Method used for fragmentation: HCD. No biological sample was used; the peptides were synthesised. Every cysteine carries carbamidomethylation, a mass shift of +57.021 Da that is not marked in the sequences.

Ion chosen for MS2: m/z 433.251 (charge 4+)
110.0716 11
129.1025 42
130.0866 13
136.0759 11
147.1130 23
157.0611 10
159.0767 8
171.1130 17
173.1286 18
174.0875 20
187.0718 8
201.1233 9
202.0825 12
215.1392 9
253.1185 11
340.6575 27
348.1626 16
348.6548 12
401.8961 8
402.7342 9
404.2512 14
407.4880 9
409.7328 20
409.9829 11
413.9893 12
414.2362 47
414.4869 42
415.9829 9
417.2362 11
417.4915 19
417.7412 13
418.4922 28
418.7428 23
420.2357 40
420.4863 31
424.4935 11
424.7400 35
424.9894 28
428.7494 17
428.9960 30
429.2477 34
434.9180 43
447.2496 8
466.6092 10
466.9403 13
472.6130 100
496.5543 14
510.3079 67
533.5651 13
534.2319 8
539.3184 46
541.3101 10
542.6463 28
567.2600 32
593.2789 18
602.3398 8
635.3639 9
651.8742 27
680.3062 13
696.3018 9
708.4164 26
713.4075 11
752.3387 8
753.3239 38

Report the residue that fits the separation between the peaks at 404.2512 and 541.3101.
The observed gap, 137.0589, agrees with the residue mass of histidine (H), 137.0589.

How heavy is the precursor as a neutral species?
1728.975 Da; that is (m/z − 1.00728) times 4.

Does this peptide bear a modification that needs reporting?
No, none to report.

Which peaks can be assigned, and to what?
147.1130: y1 +K
404.2512: y4 +TGV
541.3101: y5 +H
602.3398: y10 2+
401.8961: y10 3+
651.8742: y11 2+ +V
434.9180: y11 3+
708.4164: y12 2+ +L
472.6130: y12 3+
510.3079: y13 3+ +L
539.3184: y14 3+ +S
202.0825: b2 +NS
129.1025: y1-H2O
130.0866: y1-NH3
447.2496: y8-NH3 2+
174.0875: a2
428.7494: parent-H2O 4+
428.9960: parent-NH3 4+
110.0716: imm H
429.2477: parent-NH3 4+ iso1

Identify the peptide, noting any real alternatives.
NSLLVRHQQIHTGVK
Estimated probability: 99%

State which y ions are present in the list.
y1, y4, y5, y10, y11, y12, y13 and y14.